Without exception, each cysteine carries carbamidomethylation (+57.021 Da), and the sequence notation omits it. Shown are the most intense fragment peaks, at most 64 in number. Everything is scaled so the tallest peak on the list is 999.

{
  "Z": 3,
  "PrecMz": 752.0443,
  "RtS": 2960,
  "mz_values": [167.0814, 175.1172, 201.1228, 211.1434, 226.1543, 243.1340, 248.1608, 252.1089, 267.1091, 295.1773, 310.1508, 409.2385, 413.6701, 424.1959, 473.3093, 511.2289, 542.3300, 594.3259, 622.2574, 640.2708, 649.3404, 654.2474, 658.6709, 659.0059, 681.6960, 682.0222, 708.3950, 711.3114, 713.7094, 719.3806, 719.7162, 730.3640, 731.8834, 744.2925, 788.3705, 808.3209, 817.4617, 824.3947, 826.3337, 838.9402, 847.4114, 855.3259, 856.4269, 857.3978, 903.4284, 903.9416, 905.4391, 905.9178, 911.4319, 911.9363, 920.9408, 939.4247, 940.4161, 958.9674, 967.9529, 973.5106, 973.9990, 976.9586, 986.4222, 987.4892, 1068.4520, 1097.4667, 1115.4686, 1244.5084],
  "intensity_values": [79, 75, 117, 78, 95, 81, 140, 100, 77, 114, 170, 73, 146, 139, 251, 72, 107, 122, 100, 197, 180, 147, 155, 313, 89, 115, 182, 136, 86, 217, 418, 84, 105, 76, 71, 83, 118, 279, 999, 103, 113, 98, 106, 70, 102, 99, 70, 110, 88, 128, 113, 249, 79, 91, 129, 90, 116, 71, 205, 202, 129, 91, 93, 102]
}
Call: LPS(+79.97)AETLKETSLGRPSCVTK
Conf.: 50%
Alternative assignments: LPSAET(+79.97)LKETSLGRPSCVTK (prob. 5%); something else (prob. 45%)
These differ only in where the modification sits.
Observed mass: 2253.111 Da
Ions assigned (best match): 211.1434 b(2) | 248.1608 y(2) | 719.3806 precursor-H3PO4³⁺ | 719.7162 precursor-H3PO4³⁺+i | 731.8834 y(13)²⁺ | 838.9402 y(15)²⁺ | 903.4284 b(8)-NH3 | 973.5106 y(18)-H3PO4²⁺

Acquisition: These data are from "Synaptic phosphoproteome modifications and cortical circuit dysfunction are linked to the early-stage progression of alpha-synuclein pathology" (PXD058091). Organism: Mus musculus. Experimental condition: strain: C57; material: sensorimotor cortex homogenate; treatment: monomeric alpha-synuclein (control); time: 3 months post-injection; extract: phosphopeptide enrichment (PolyMAC). Cleavage enzyme: trypsin. The spectra come from Orbitrap Fusion Lumos, and fragmentation was by HCD.